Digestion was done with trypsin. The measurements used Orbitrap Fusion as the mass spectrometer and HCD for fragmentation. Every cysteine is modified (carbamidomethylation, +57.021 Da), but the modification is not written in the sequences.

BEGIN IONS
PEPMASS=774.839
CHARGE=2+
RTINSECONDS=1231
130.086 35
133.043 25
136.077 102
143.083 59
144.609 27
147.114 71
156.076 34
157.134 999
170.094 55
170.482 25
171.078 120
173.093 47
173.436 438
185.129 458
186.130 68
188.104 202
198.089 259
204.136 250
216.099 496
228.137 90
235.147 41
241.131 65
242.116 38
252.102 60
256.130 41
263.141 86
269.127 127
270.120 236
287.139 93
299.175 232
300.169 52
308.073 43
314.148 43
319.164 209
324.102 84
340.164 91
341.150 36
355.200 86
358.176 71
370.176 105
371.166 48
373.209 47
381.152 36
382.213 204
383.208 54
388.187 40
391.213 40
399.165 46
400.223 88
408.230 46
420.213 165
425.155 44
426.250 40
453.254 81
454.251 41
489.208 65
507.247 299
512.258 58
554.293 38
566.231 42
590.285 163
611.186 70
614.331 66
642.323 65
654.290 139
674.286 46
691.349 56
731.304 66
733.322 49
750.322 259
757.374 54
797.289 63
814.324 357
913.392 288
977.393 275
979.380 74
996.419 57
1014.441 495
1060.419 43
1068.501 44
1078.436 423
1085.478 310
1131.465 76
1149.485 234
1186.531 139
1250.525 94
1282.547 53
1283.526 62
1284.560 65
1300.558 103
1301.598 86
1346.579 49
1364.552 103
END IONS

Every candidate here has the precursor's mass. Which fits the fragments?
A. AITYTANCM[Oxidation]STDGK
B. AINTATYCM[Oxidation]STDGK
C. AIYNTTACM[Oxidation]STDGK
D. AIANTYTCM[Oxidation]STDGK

B (AINTATYCM[Oxidation]STDGK). b and y ions that find a matching peak: 7 for A, 11 for B, 7 for C and 8 for D.

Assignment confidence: 0.99
Annotated peaks: 130.086 = y1-NH3; 133.043 = Imm-C(cam); 136.077 = Imm-Y; 147.114 = y1; 157.134 = a2; 185.129 = b2; 204.136 = y2; 269.127 = int NTA-H2O; 287.139 = int NTA; 299.175 = b3; 319.164 = y3; 382.213 = b4-H2O; 388.187 = int NTAT; 400.223 = b4; 420.213 = y4; 425.155 = int TYC; 453.254 = b5-H2O; 507.247 = y5; 554.293 = b6-H2O; 566.231 = y10-H2O++; 590.285 = y6-CH4SO; 654.290 = y6; 797.289 = y7-NH3; 814.324 = y7; 1060.419 = y9-H2O; 1078.436 = y9; 1131.465 = y10-H2O; 1250.525 = y11; 1300.558 = y12-CH4SO; 1364.552 = y12